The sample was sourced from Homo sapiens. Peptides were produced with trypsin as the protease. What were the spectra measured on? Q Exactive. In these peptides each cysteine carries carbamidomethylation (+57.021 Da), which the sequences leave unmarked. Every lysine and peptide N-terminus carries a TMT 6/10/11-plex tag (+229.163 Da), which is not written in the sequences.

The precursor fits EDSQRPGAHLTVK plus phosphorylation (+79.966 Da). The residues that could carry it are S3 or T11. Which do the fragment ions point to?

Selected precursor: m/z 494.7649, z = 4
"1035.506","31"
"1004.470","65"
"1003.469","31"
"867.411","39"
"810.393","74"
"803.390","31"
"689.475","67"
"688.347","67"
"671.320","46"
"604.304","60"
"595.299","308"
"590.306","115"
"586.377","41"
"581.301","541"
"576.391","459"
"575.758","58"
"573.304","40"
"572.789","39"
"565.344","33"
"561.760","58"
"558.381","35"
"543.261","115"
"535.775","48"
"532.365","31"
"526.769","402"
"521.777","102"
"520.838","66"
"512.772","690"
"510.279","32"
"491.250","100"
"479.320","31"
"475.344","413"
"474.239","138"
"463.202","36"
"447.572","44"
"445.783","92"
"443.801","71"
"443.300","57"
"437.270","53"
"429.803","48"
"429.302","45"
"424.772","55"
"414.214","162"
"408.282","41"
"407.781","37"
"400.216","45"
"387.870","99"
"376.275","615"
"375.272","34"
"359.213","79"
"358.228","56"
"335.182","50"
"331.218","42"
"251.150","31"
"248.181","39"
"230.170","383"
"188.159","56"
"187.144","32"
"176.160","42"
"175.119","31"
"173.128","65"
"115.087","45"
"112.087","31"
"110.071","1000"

The modification lies on S3, hence EDS(+79.97)QRPGAHLTVK. b8++ at 575.758, y3+ at 576.391 and y4+ at 689.475: consistent with S3, not with T11.

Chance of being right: 99%
Ions assigned:
mz,ion
110.07,imm. H
376.28,y1+
576.39,y3+
475.34,y2+
526.77,b8-H3PO4++
230.17,tag ion
595.30,b9-H3PO4++
414.21,b5-H3PO4++
474.24,b2+
543.26,b3-H3PO4+
491.25,b7-H3PO4++
359.21,b1+
689.48,y4+
575.76,b8++
671.32,b4-H3PO4+
331.22,a1+
463.20,b5++
558.38,y3-H2O+
112.09,imm. R-NH3
251.15,internal HL